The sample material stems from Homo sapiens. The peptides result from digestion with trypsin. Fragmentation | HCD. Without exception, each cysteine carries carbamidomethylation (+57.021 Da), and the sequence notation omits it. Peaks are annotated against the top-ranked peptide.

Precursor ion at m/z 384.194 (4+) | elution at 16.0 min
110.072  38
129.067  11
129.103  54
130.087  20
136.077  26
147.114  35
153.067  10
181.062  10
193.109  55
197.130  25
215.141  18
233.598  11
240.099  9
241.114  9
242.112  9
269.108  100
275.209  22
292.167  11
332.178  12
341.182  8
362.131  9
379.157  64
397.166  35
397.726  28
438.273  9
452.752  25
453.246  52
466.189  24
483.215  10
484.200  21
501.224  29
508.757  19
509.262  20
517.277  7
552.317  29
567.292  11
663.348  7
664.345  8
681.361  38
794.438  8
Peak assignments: 147.114 [y1]; 275.209 [y2]; 438.273 [y3]; 552.317 [y4]; 681.361 [y5]; 341.182 [y5^2]; 794.438 [y6]; 397.726 [y6^2]; 269.108 [b2]; 397.166 [b3]; 484.200 [b4]; 129.103 [y1-H2O]; 130.087 [y1-NH3]; 663.348 [y5-H2O]; 332.178 [y5-H2O^2]; 452.752 [y7-H2O^2]; 453.246 [y7-NH3^2]; 517.277 [y8-NH3^2]; 379.157 [b3-H2O]; 466.189 [b4-H2O]; 233.598 [b4-H2O^2]; 483.215 [b8-NH3^2]; 241.114 [a2]; 292.167 [int YK]; 110.072 [H immonium]; 136.077 [Y immonium]
Rank 1: HMQSQQLENYKK
ID confidence: confident
Close rivals: none found
Modified residues: none | Formula: C65H104N20O21S | Calculated mass: 1532.7406 Da | Bonds covered: 9 of 11 | Observed mass: 1532.747 Da | Order taken from the database: H1-M2